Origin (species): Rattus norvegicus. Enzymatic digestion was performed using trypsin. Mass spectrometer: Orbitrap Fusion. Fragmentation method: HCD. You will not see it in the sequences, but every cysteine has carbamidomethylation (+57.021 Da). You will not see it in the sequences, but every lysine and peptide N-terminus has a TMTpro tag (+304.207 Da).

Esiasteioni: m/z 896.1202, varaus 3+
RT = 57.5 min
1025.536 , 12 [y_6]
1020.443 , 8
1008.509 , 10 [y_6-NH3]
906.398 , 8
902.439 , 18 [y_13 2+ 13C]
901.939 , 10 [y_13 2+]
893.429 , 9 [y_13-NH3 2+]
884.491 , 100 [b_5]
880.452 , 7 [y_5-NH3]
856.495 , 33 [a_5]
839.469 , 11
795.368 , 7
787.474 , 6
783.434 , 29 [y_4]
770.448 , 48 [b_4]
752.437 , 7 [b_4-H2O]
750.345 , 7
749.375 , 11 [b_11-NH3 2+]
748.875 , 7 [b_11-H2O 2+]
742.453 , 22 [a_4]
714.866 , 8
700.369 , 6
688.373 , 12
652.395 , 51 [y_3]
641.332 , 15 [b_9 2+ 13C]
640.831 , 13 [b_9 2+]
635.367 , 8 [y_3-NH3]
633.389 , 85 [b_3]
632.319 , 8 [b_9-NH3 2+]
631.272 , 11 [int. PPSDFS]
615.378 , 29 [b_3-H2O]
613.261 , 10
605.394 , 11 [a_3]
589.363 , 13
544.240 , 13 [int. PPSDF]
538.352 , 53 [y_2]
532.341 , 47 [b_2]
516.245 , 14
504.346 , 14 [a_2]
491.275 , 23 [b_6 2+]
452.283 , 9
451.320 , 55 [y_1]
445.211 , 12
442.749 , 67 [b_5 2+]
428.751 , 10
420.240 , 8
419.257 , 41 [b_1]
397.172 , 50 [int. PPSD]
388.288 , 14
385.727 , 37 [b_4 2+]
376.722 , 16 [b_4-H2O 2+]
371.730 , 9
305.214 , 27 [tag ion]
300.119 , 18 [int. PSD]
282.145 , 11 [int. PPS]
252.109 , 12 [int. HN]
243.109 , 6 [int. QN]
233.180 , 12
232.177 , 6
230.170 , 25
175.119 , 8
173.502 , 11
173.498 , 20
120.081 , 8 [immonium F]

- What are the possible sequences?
  NLTHNPPSDFSFQNMNSK (99%)

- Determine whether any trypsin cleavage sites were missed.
  It has none.

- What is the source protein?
  non-specific serine/threonine protein kinase (Stk38l, A0ABK0LVI7), residues 258 to 275.